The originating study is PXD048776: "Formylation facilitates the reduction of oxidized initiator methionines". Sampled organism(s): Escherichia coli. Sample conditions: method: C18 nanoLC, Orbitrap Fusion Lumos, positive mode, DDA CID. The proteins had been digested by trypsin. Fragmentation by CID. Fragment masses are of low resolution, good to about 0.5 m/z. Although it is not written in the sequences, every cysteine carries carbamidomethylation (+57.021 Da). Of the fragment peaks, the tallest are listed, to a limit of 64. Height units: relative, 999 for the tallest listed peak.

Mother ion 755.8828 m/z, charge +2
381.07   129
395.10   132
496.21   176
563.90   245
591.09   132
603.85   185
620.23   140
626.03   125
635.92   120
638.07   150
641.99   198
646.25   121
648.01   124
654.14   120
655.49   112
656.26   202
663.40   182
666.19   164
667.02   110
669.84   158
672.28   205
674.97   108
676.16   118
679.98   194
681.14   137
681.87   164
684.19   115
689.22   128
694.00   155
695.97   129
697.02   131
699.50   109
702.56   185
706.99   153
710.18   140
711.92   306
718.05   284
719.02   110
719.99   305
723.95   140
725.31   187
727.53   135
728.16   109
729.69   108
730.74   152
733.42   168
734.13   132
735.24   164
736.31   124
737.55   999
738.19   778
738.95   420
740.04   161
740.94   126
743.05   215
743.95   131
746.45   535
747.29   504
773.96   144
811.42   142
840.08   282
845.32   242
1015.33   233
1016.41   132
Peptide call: unidentified
Observed mass: 1509.751 Da